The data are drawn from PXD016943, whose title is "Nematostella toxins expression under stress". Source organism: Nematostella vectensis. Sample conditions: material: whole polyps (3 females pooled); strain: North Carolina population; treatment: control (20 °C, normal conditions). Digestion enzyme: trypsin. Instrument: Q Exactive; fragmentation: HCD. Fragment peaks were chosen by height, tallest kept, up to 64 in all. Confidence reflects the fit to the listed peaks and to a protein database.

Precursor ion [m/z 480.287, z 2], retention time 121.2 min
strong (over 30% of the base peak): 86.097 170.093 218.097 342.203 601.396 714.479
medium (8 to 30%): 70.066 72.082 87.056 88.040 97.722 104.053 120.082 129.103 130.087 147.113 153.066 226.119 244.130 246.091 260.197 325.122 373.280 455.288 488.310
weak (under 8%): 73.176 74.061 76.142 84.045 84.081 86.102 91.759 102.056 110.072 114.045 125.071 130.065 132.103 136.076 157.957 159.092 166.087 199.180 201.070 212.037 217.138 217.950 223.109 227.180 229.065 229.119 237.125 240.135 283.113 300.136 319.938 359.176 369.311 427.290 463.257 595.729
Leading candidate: NMLIVELK 98%
Modifications: none; Molecular formula: C43H78N10O12S; Monoisotopic mass: 958.5521 Da; Bonds covered: 5 of 7; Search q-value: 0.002; Specificity: one end was not made by the enzyme
Fragment matches: 72.082: V immonium, 84.045: E-H2O immonium, 84.081: K-NH3 immonium, 86.097: L/I immonium, 87.056: a1, 102.056: E immonium, 104.053: M immonium, 129.103: y1-H2O, 130.087: y1-NH3, 147.113: y1, 218.097: a2, 229.065: b2-NH3, 229.119: VE internal, 246.091: b2, 260.197: y2, 342.203: IVE internal, 359.176: b3, 455.288: LIVE internal, 488.310: y4, 601.396: y5, 714.479: y6